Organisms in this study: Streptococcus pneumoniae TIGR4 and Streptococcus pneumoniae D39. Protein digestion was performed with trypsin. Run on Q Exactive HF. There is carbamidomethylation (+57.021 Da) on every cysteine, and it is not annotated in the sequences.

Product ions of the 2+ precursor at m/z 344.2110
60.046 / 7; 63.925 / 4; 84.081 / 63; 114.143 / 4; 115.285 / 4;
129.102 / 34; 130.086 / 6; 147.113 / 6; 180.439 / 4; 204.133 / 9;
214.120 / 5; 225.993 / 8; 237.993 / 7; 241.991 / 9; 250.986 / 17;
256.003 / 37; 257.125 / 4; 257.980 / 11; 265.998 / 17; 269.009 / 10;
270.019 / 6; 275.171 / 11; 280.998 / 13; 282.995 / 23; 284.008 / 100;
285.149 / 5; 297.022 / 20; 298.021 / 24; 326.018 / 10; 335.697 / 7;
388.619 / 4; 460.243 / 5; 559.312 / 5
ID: KVNAAGK
Probability correct: 90%
Theoretical neutral mass: 686.4075 Da
Matched intensity: 30%
Bonds covered: 5 of 6
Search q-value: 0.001
Protein: Pyruvate kinase (pyk, A0A0H2ZQE0)
Position in protein: 294-300
Protein's organism: Streptococcus pneumoniae
Ion assignments: 84.081 -> imm(K-NH3) | 129.102 -> y1-H2O | 275.171 -> y3 | 204.133 -> y2 | 335.697 -> prec-NH3(2+) | 130.086 -> y1-NH3 | 147.113 -> y1 | 559.312 -> y6 | 460.243 -> y5